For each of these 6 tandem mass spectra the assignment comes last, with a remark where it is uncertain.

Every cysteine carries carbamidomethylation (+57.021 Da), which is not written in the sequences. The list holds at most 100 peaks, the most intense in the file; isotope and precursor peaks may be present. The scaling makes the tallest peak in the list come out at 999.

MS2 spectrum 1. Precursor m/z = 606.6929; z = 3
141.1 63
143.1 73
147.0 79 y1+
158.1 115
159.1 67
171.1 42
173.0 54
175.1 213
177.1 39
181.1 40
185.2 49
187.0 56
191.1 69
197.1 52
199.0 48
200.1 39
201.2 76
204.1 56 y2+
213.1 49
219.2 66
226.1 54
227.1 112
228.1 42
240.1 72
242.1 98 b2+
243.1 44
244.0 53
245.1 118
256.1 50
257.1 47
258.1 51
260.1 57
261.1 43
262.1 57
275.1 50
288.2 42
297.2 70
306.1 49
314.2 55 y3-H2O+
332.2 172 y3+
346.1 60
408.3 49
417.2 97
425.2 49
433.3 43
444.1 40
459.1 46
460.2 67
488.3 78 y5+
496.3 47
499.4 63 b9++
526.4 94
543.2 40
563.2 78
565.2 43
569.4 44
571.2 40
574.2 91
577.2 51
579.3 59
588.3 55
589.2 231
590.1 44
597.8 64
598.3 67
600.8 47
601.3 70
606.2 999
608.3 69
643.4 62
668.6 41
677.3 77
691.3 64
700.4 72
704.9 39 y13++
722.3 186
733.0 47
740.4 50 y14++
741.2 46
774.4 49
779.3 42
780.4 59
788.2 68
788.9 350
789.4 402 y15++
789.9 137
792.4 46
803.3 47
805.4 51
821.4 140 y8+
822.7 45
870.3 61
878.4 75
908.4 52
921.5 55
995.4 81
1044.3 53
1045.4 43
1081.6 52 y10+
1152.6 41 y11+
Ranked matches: {"LKPAQKAFIGFEGVKGK": "99%"}
Protein: Desmoplakin (DSP, P15924)

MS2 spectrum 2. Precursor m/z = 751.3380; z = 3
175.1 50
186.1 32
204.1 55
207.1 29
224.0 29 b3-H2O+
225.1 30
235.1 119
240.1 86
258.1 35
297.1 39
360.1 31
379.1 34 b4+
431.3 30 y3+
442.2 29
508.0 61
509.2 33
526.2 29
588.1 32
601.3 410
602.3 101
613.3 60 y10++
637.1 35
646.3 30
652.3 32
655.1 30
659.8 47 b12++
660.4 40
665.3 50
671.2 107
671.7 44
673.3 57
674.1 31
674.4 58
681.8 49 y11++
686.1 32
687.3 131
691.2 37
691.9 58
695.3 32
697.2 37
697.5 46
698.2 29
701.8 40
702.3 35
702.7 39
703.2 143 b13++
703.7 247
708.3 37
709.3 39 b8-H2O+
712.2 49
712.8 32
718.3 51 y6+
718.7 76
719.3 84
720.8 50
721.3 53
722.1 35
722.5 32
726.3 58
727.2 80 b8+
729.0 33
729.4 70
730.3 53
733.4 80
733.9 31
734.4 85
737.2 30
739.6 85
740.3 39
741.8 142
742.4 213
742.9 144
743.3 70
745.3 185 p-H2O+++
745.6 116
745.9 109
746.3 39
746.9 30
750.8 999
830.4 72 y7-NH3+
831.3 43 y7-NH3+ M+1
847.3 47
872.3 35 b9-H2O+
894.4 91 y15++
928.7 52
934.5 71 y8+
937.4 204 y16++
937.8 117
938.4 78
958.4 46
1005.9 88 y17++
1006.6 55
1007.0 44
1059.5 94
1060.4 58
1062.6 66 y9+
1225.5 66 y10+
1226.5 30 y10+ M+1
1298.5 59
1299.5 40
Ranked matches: {"GSPHSSSSYHYQSEGTERQK": "99%"}
Protein: Filaggrin (FLG, P20930)

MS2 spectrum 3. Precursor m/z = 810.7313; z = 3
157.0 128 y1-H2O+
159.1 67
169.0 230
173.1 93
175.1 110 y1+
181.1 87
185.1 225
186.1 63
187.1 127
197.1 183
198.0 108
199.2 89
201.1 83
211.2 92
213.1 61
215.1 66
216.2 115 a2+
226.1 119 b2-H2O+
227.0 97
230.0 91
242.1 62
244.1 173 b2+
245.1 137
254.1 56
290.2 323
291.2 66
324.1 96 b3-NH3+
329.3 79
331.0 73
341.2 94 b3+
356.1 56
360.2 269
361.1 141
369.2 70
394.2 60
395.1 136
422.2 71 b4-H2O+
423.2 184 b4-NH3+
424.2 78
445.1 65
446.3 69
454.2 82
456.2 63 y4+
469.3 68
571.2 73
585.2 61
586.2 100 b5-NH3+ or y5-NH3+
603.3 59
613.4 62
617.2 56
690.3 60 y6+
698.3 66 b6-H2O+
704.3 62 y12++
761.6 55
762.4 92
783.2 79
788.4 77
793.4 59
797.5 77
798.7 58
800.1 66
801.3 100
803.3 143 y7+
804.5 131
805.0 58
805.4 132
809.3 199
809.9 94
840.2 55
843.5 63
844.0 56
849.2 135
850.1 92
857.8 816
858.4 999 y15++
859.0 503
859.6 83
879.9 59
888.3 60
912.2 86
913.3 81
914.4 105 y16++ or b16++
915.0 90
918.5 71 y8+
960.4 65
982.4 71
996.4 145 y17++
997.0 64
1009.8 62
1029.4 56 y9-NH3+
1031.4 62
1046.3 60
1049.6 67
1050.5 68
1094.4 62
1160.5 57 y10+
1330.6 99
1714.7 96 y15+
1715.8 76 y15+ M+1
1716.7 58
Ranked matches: {"QDPVYIPPISCNKDLSFGHSR": "99%"}
Protein: Plakophilin-1 (PKP1, Q13835)

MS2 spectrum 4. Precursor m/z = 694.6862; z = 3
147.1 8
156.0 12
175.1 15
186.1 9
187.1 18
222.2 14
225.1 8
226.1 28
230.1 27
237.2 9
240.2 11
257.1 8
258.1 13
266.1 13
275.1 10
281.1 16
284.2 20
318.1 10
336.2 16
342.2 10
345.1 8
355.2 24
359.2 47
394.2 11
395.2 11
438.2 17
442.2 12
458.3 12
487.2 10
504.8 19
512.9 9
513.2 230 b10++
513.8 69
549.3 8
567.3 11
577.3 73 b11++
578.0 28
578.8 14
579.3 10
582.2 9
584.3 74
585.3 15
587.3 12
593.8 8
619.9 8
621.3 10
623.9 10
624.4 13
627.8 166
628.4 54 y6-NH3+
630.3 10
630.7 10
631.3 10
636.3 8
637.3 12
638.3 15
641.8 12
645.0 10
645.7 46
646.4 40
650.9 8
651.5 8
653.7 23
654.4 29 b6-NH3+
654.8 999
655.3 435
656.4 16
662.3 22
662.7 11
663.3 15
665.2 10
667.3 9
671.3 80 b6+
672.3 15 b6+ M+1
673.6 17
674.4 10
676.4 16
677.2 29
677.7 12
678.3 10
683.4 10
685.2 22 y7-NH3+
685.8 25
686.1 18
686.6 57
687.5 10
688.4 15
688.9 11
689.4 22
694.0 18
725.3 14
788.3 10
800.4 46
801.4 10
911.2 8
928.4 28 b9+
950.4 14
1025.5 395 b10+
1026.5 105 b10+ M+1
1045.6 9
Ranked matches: {"EVQKEGAADPKQVGEPSGQK": "45%", "RPTSAAGCSLQEPGPLRER": "20%"}
More than one peptide fits the precursor and some of the fragments.

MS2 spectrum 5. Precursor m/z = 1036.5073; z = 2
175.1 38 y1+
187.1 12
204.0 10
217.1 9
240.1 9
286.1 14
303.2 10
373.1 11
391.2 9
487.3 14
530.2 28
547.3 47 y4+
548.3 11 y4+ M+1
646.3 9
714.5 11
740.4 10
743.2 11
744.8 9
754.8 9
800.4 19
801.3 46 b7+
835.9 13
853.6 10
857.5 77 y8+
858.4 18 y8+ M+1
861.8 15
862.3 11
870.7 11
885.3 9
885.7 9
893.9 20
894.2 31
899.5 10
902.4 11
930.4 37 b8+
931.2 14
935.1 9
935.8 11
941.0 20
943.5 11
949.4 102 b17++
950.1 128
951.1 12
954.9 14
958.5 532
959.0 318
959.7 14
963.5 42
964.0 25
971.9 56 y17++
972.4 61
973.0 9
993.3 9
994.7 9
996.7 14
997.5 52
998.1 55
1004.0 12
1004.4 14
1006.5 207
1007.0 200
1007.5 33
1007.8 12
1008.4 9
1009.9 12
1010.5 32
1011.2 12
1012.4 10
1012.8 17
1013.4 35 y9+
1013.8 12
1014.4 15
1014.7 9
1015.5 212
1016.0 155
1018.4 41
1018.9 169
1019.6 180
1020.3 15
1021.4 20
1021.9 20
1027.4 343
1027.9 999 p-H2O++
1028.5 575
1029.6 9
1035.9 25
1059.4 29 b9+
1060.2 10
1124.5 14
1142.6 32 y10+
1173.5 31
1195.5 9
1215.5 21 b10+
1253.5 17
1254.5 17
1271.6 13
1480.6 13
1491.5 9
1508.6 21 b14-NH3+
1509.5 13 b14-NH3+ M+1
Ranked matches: {"EQGSWGREERGPGVPFQR": "98%"}
Protein: Galectin-7 (LGALS7, P47929)

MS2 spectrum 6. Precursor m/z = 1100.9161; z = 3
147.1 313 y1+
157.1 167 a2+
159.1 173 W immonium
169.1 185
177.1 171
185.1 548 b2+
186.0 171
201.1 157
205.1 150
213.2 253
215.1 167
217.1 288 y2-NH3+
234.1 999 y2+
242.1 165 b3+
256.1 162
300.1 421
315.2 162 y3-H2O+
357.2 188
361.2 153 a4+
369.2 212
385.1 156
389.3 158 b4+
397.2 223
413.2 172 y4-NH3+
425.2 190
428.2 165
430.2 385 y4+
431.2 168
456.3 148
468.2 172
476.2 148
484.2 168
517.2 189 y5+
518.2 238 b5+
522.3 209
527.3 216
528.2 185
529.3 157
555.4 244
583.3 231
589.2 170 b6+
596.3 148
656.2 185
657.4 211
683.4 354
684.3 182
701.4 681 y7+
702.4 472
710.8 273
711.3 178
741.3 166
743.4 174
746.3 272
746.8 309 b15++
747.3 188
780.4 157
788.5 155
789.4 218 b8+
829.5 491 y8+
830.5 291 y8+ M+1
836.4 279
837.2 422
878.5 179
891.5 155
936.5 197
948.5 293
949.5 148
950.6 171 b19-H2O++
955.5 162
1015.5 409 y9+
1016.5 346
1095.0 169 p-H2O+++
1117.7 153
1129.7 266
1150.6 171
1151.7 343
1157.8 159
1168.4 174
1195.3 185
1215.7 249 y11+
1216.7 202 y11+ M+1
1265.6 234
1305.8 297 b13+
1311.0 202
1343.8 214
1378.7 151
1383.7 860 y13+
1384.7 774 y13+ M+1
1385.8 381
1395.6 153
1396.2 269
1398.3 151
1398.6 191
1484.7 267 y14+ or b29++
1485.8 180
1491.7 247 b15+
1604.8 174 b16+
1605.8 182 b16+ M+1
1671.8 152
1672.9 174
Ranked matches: {"ALGFEAAESSLTKDALVLTPASLWKPSSPVSQ": "99%"}
Protein: BPI fold-containing family B member 1 (BPIFB1, Q8TDL5)

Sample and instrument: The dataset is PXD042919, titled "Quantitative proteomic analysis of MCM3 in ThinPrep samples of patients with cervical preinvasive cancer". The sample was obtained from Homo sapiens. Proteins were proteolysed with trypsin. Low-resolution MS/MS; allow 0.5 m/z on fragment masses.